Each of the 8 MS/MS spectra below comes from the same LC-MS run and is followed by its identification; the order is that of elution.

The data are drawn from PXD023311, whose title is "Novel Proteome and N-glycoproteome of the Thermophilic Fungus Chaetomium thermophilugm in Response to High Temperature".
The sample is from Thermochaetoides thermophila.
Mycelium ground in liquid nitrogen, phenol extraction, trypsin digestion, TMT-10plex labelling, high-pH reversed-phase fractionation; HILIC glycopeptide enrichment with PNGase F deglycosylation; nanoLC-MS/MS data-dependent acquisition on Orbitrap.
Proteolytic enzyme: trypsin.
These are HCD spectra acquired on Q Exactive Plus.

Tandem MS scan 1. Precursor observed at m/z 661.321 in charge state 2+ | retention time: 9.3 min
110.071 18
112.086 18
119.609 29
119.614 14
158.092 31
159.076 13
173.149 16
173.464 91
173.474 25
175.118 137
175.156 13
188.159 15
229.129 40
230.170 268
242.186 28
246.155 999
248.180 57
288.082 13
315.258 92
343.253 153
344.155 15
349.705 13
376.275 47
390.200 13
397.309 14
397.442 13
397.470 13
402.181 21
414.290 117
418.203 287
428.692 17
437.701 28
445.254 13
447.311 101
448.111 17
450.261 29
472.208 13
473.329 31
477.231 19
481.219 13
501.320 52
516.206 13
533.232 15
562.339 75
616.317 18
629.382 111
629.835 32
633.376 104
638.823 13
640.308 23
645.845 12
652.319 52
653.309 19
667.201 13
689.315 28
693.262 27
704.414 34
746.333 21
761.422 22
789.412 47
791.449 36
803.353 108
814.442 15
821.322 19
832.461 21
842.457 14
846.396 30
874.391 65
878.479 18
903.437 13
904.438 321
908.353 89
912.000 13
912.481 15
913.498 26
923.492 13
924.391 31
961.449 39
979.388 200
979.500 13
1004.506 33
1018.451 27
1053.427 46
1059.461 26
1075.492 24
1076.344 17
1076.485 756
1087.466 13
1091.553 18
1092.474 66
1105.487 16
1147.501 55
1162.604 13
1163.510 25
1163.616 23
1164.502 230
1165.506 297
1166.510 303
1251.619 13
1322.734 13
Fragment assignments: Imm-R-NH3 (112.086) | y1-NH3+ (158.092) | internal-AS (159.076) | y1+ (175.118) | y2-NH3+ (229.129) | intact tag (230.170) | y2+ (246.155) | internal-DGN[+0.9840] (288.082) | a1+ (315.258) | b1+ (343.253) | y3-NH3+ (344.155) | b2+ (414.290) | y4+ (418.203) | internal-C[+57.0215]DGN[+0.9840] (448.111) | a3+ (473.329) | b3+ (501.320) | y5-NH3+ (516.206) | y5+ (533.232) | b4+ (629.382) | p-H2O++ (652.319) | y6+ (693.262) | b5+ (789.412) | y7+ (821.322) | b6+ (904.438) | y8+ (908.353) | b7+ (961.449) | y9+ (979.388) | b8-NH3+ (1059.461) | b8+ (1076.485)
Sequence: [+229.1629]-LASQC[+57.0215]DGN[+0.9840]AR
Confidence in the match: 0.99
Modifications: a TMT 6/10/11-plex tag on the N-terminus, carbamidomethylation on C5 and deamidation on N8
Protein match: Clustered mitochondria protein homolog (CLU1, G0S6Y4)
Location: 741-750
Species: Chaetomium thermophilum
Measured neutral mass: 1320.627 Da

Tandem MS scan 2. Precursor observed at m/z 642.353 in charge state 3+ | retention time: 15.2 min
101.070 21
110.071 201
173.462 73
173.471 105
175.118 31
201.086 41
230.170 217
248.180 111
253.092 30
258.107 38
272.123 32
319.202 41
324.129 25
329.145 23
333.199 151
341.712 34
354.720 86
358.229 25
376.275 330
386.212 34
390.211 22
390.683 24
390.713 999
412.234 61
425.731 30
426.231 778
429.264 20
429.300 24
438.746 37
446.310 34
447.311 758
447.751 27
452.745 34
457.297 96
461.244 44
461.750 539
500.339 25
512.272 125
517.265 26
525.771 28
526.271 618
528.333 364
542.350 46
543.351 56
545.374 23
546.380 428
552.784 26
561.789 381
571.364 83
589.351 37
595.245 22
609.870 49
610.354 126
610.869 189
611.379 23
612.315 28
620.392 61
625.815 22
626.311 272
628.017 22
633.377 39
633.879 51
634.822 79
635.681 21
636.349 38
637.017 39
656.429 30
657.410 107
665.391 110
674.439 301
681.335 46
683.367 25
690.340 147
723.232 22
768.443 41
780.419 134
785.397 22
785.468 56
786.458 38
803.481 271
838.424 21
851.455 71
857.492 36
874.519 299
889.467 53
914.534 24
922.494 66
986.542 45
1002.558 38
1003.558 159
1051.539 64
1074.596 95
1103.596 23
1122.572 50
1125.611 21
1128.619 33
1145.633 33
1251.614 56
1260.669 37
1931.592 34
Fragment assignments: Imm-Q (101.070) | Imm-H (110.071) | internal-AE (201.086) | intact tag (230.170) | internal-HN[+0.9840] (253.092) | internal-EQ (258.107) | internal-AAE (272.123) | internal-AHN[+0.9840] (324.129) | internal-AEQ (329.145) | b5++ (333.199) | b2+ (358.229) | y1+ (376.275) | b6++ (390.713) | b7++ (426.231) | a3+ (429.300) | y2+ (447.311) | b8-H2O++ (452.745) | b3+ (457.297) | b8++ (461.750) | a4+ (500.339) | b9-H2O++ (517.265) | b9++ (526.271) | b4+ (528.333) | y3+ (546.380) | b10-H2O++ (552.784) | b10++ (561.789) | b11++ (626.311) | p-H2O+++ (636.349) | y4-H2O+ (656.429) | y4-NH3+ (657.410) | b5+ (665.391) | y4+ (674.439) | b12-H2O++ (681.335) | b12++ (690.340) | b6+ (780.419) | y5-H2O+ (785.468) | y5-NH3+ (786.458) | y5+ (803.481) | b7+ (851.455) | y6-NH3+ (857.492) | y6+ (874.519) | b8+ (922.494) | y7-NH3+ (986.542) | y7+ (1003.558) | b9+ (1051.539) | y8+ (1074.596) | b10+ (1122.572) | y9+ (1145.633) | b11+ (1251.614) | y10+ (1260.669)
Sequence: [+229.1629]-GAVAHN[+0.9840]AAEAEQVAK[+229.1629]
Confidence in the match: 0.99
Modifications: a TMT 6/10/11-plex tag on the N-terminus, deamidation on N6 and a TMT 6/10/11-plex tag on K15
Protein match: Succinate--CoA ligase [ADP-forming] subunit beta, mitochondrial (CTHT_0005390, G0RY46)
Location: 501-515
Species: Chaetomium thermophilum
Measured neutral mass: 1924.037 Da

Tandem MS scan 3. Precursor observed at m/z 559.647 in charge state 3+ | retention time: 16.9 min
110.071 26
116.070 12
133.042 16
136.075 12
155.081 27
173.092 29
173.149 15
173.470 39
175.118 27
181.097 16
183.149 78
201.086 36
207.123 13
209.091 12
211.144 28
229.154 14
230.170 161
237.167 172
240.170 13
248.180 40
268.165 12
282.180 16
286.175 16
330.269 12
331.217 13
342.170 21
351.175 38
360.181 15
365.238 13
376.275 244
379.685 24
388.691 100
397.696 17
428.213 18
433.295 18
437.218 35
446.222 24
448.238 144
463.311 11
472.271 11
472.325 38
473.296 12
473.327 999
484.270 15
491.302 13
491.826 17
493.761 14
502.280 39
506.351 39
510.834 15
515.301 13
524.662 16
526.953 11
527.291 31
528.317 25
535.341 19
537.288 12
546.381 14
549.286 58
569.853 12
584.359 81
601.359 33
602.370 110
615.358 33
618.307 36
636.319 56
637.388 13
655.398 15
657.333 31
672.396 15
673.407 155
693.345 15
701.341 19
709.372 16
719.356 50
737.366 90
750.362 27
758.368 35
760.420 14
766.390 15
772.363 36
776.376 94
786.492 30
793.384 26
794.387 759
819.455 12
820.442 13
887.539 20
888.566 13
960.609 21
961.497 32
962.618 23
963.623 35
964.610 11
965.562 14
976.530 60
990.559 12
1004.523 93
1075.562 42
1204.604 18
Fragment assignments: internal-GP (155.081) | internal-AE-CO (173.092) | internal-PL-CO (183.149) | internal-AE (201.086) | internal-PL (211.144) | intact tag (230.170) | y2++ (237.167) | internal-GPL (268.165) | internal-PLA (282.180) | y1+ (376.275) | b1+ (448.238) | y2+ (473.327) | b2+ (549.286) | y3-H2O+ (584.359) | y3+ (602.370) | b3-H2O+ (618.307) | b3+ (636.319) | y4-H2O+ (655.398) | y4+ (673.407) | a4+ (709.372) | b4-H2O+ (719.356) | b4+ (737.366) | a5+ (766.390) | b5-H2O+ (776.376) | y5+ (786.492) | b5+ (794.387) | a7+ (976.530) | b7+ (1004.523) | b8+ (1075.562) | b9+ (1204.604)
Sequence: [+229.1629]-W[+31.9898]TSTGPLAEPK[+229.1629]
Confidence in the match: 0.90
Modifications: a TMT 6/10/11-plex tag on the N-terminus, dioxidation on W1 and a TMT 6/10/11-plex tag on K11
Protein match: Alpha-L-arabinofuranosidase (CTHT_0034750, G0S6F6)
Location: 37-47
Species: Chaetomium thermophilum
Measured neutral mass: 1675.919 Da

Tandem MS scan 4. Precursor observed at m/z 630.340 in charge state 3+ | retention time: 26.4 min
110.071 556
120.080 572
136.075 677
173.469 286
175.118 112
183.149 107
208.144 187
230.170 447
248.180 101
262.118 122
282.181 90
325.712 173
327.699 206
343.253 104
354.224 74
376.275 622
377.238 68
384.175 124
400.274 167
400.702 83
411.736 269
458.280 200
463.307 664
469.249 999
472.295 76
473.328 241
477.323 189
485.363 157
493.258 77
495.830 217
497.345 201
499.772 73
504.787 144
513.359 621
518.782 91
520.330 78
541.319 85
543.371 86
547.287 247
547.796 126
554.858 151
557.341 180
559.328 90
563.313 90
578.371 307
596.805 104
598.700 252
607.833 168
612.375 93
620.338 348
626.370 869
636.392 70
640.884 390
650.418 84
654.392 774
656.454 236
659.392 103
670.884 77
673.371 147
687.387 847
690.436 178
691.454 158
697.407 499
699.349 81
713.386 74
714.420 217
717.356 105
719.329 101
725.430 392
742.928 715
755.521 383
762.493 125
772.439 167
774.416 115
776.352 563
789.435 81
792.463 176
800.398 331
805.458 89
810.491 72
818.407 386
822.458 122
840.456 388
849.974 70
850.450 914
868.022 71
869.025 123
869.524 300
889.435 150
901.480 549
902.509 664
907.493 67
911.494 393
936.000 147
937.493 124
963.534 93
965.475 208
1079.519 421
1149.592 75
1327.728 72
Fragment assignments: Imm-F (120.080) | Imm-Y (136.075) | intact tag (230.170) | b1+ (343.253) | y1+ (376.275) | b2+ (458.280) | y2+ (463.307) | y3+ (626.370) | y4+ (697.407) | b5-H2O+ (699.349) | b5+ (717.356) | b6-H2O+ (800.398) | y5+ (810.491) | b6+ (818.407) | b7+ (965.475) | b8+ (1079.519)
Sequence: [+229.1629]-LN[+0.9840]GDSTFNLAYSK[+229.1629]
Confidence in the match: 0.99
Modifications: a TMT 6/10/11-plex tag on the N-terminus, deamidation on N2 and a TMT 6/10/11-plex tag on K13
Protein match: Phosphotransferase (CTHT_0014980, G0S1V6)
Location: 79-91
Species: Chaetomium thermophilum
Measured neutral mass: 1887.998 Da

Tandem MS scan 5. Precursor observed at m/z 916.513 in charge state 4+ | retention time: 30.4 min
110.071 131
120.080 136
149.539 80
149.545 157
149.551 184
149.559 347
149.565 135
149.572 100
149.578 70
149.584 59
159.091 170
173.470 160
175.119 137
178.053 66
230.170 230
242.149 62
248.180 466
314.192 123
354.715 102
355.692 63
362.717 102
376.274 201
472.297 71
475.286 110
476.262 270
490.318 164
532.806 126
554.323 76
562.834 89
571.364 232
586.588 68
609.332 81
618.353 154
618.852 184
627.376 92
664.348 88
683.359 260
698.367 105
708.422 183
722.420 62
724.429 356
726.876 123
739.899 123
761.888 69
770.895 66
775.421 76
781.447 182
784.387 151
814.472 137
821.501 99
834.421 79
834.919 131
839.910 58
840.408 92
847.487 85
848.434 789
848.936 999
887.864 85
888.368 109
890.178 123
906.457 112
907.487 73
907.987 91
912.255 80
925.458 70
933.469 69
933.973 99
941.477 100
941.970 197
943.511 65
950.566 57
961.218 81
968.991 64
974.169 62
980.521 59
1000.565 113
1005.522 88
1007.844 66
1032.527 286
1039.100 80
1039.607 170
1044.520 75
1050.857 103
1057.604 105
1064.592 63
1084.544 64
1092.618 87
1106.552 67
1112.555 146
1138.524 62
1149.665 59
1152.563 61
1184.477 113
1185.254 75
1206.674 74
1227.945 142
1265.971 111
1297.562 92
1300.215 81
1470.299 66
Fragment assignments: Imm-H (110.071) | Imm-F (120.080) | Imm-W (159.091) | intact tag (230.170) | y4+++ (242.149) | y3++ (314.192) | b4++ (355.692) | y4++ (362.717) | y1+ (376.274) | b6++ (476.262) | y2+ (490.318) | b7++ (532.806) | b3+ (609.332) | y3+ (627.376) | b9++ (683.359) | y4+ (724.429) | b10++ (739.899) | b11++ (775.421) | y13++ (1000.565) | b14++ (1039.100) | b14++ M+1 (1039.607) | y15++ (1092.618) | y17++ (1206.674)
Sequence: [+229.1629]-QNHTLQLWDLALGK[+229.1629]PVQEFNFPHNK[+229.1629] as its M+1 isotope
Confidence in the match: 0.98
Modifications: a TMT 6/10/11-plex tag on the N-terminus, a TMT 6/10/11-plex tag on K14 and a TMT 6/10/11-plex tag on K25
Protein match: EDC4-like protein pdc1 beta-propeller domain-containing protein (CTHT_0007720, G0RYS4)
Location: 829-853
Species: Chaetomium thermophilum
Measured neutral mass: 3662.023 Da (M+1 peak)

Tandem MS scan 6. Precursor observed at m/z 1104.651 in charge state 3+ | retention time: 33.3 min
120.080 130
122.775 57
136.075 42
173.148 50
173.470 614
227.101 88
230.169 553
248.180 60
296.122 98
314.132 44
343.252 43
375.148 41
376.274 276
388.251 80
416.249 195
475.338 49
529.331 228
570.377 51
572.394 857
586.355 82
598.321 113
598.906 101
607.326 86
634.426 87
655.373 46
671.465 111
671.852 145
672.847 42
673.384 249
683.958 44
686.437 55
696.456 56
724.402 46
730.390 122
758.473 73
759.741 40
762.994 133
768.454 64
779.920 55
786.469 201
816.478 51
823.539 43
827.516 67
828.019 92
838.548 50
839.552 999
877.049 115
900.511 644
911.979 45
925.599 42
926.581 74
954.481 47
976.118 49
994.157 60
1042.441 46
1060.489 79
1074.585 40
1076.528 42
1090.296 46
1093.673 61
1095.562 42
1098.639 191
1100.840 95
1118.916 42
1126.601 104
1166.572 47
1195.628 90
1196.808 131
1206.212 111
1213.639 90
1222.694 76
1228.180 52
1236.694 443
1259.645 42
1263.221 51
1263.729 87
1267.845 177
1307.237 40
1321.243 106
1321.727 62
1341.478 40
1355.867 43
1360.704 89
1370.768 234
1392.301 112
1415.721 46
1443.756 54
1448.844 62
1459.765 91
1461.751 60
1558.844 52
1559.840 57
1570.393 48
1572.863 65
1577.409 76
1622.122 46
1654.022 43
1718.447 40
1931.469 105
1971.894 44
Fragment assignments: Imm-F (120.080) | internal-PE (227.101) | intact tag (230.169) | internal-PES-H2O (296.122) | internal-PES (314.132) | y1+ (376.274) | a1+ (388.251) | b1+ (416.249) | y2+ (475.338) | b2+ (529.331) | y3+ (572.394) | b3+ (586.355) | y7++ (598.906) | y8++ (634.426) | b4-H2O+ (655.373) | y4+ (671.465) | b4+ (673.384) | y9++ (683.958) | a5+ (758.473) | y11++ (762.994) | b5-H2O+ (768.454) | b5+ (786.469) | y12++ (827.516) | y12++ M+1 (828.019) | y6+ (839.552) | y13++ (877.049) | b6+ (900.511) | y14++ (926.581) | y15++ (976.118) | p-NH3+++ (1098.639) | b8+ (1126.601) | b9-H2O+ (1195.628) | y7+ (1196.808) | y19++ (1206.212) | b9+ (1213.639) | b19-NH3++ (1228.180) | b19++ (1236.694) | y8+ (1267.845) | b10+ (1360.704) | b11+ (1459.765) | b12+ (1558.844) | b12+ M+1 (1559.840) | y12+ (1654.022)
Sequence: [+229.1629]-WIGSINPESFVVVEGTVAK[+229.1629]PAVPVK[+229.1629] as its M+1 isotope
Confidence in the match: 0.99
Modifications: a TMT 6/10/11-plex tag on the N-terminus, a TMT 6/10/11-plex tag on K19 and a TMT 6/10/11-plex tag on K25
Protein match: Probable aspartate--tRNA ligase, cytoplasmic (CTHT_0014660, G0S1S7)
Location: 173-197
Species: Chaetomium thermophilum
Measured neutral mass: 3310.931 Da (M+1 peak)

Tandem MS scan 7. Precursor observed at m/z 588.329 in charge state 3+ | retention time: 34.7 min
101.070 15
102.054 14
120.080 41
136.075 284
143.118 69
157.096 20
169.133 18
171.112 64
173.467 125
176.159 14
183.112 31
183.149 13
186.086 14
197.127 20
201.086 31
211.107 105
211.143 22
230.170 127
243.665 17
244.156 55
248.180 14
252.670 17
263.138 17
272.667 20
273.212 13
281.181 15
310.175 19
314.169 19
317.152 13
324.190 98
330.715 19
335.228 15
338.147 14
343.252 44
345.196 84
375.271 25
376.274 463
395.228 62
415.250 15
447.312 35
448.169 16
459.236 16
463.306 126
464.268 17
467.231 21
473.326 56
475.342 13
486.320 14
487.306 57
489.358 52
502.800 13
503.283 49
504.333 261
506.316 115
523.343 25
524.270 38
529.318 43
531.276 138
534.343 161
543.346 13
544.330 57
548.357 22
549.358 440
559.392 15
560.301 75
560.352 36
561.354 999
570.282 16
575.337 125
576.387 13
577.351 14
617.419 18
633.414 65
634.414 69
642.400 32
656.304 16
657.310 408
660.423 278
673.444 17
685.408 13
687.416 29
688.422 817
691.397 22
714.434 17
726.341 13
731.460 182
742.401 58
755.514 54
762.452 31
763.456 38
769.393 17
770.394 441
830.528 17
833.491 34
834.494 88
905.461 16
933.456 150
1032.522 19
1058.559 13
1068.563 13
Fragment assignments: Imm-Q (101.070) | Imm-Y (136.075) | internal-VA-CO (143.118) | internal-VG (157.096) | internal-VA (171.112) | internal-GQ (186.086) | intact tag (230.170) | y2-NH3++ (244.156) | y2++ (252.670) | internal-YV (263.138) | y3-NH3++ (272.667) | y3++ (281.181) | y4++ (330.715) | b1+ (343.252) | y1+ (376.274) | y2-H2O+ (486.320) | y2-NH3+ (487.306) | y2+ (504.333) | b2+ (506.316) | y3-H2O+ (543.346) | y3-NH3+ (544.330) | y3+ (561.354) | b3+ (657.310) | y4+ (660.423) | y5-NH3+ (714.434) | y5+ (731.460) | a4+ (742.401) | b4+ (770.394) | y6+ (830.528) | a5+ (905.461) | b5+ (933.456) | b6+ (1032.522)
Sequence: [+229.1629]-LYC[+47.9847]IYVAVGQK[+229.1629]
Confidence in the match: 0.90
Modifications: a TMT 6/10/11-plex tag on the N-terminus, trioxidation on C3 and a TMT 6/10/11-plex tag on K11
Protein match: ATP synthase subunit alpha (CTHT_0073120, G0SHR7)
Location: 240-250
Species: Chaetomium thermophilum
Measured neutral mass: 1761.965 Da

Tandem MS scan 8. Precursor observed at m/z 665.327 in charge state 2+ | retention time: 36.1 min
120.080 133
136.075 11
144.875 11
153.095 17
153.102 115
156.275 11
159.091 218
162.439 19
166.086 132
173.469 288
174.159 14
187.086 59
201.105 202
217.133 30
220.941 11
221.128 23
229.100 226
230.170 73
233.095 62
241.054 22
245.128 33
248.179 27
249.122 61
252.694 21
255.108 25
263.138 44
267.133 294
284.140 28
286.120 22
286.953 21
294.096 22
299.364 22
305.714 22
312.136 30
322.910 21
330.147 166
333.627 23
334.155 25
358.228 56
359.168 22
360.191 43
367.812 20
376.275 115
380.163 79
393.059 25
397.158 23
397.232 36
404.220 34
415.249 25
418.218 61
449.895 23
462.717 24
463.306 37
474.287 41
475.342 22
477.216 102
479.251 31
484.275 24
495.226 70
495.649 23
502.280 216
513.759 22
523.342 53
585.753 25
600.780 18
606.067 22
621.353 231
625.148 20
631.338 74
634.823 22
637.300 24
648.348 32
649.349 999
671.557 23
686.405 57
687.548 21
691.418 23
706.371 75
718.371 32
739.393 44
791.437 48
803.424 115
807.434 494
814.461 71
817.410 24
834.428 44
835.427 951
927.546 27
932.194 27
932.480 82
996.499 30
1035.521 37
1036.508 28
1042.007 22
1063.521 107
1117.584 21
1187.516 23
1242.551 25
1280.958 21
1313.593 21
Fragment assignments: Imm-F (120.080) | Imm-W (159.091) | y1+ (166.086) | internal-PM-CO (201.105) | internal-PM (229.100) | intact tag (230.170) | internal-MT (233.095) | y2-H2O+ (249.122) | y2+ (267.133) | internal-WP (284.140) | internal-PMT-H2O (312.136) | internal-PMT (330.147) | internal-FW (334.155) | b1+ (358.228) | y3-H2O+ (380.163) | b2+ (415.249) | a3+ (474.287) | y4-H2O+ (477.216) | b3-H2O+ (484.275) | y4+ (495.226) | b3+ (502.280) | a4+ (621.353) | b4-H2O+ (631.338) | b4+ (649.349) | a5+ (807.434) | b5-H2O+ (817.410) | b5+ (835.427) | b6+ (932.480) | a7+ (1035.521) | b7+ (1063.521)
Sequence: [+229.1629]-QGSFWPMTF
Confidence in the match: 0.99
Modifications: a TMT 6/10/11-plex tag on the N-terminus
Protein match: NADH-ubiquinone oxidoreductase-like protein (CTHT_0046020, G0S9I6)
Location: 93-101
Species: Chaetomium thermophilum
Measured neutral mass: 1328.639 Da